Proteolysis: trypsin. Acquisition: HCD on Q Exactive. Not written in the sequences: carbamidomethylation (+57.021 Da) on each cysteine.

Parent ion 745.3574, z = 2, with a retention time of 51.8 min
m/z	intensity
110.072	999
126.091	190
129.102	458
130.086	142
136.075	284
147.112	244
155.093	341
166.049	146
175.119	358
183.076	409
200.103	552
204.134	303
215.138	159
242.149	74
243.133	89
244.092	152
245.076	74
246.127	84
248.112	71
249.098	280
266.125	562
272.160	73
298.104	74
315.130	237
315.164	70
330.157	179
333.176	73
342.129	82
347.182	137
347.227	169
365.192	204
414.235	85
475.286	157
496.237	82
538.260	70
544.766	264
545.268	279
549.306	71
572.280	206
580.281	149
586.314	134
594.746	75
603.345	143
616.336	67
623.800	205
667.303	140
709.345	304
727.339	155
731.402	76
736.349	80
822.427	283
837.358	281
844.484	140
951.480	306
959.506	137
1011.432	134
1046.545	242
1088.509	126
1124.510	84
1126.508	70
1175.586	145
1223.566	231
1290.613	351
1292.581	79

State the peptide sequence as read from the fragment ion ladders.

The precursor at m/z 745.3574, charge 2+, has a neutral mass of 1488.700 Da.

y series, read from the C-terminus, starting from water plus a proton (19.018):
y1 147.112: +128.094 = K
y3 347.227: +200.115 = a gap that could be L/I + S, or T + V
y4 475.286: +128.059 = Q
y5 603.345: +128.059 = Q
y6 731.402: +128.057 = Q
y7 844.484: +113.082 = L/I
y8 959.506: +115.022 = D
y9 1046.545: +87.039 = S
y10 1175.586: +129.041 = E
y11 1290.613: +115.027 = D
Subtracting the last y ion from MH+: 199.09 = a gap that could be A + Q

We read the b series from the N-terminus, starting from a proton (1.007):
b2 200.103: +199.096 = a gap that could be A + Q
b3 315.130: +115.027 = D

Sequence with mass gaps: (199.096 Da)DESDLQQQ(200.115 Da)K. Read L as L or I.

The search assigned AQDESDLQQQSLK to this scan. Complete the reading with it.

Gap 199.096 -> AQ (199.096)
Gap 200.115 -> SL (200.116)
The whole peptide comes to 1488.706 Da, against 1488.700 measured.

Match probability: 99%
Fragment ions:
mz,ion
147.112,y1
347.227,y3
475.286,y4
603.345,y5
731.402,y6
844.484,y7
959.506,y8
1046.545,y9
1175.586,y10
1290.613,y11
200.103,b2
315.130,b3
129.102,y1-H2O
130.086,y1-NH3
586.314,y5-NH3
414.235,y7-NH3^2+
183.076,b2-NH3
298.104,b3-NH3
736.349,precursor-H2O^2+